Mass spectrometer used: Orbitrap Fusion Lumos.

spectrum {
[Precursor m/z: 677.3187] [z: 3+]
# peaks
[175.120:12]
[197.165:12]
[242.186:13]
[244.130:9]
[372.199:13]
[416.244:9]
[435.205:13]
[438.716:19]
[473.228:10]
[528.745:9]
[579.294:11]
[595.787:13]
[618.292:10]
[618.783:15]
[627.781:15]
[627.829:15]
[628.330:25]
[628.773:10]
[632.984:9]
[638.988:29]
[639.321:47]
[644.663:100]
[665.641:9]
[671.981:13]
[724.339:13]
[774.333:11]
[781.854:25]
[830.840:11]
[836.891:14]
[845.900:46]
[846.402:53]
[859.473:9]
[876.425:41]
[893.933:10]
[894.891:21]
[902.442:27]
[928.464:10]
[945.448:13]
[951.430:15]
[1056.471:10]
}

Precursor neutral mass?
A neutral mass of 2028.934 Da follows from (m/z − 1.00728) × 3.

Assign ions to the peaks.
435.21 y3 +C(+57.02)QK | 876.43 y7 | 438.72 y7(2+) | 830.84 y13(2+) | 894.89 y14(2+) +K | 951.43 y15(2+) +I | 242.19 b2 +KI | 859.47 b7 | 945.45 y8-H3PO4 | 473.23 y8-H3PO4(2+) | 724.34 y12-H3PO4(2+) | 781.85 y13-H3PO4(2+) | 845.90 y14-H3PO4(2+) | 902.44 y15-H3PO4(2+) | 644.66 precursor-H3PO4(3+) | 244.13 internal-KD | 846.40 y14-H3PO4(2+)+i

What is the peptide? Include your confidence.
KIKDTC(+57.02)IQS(+79.97)PSKEC(+57.02)QK
Probability correct: 0.99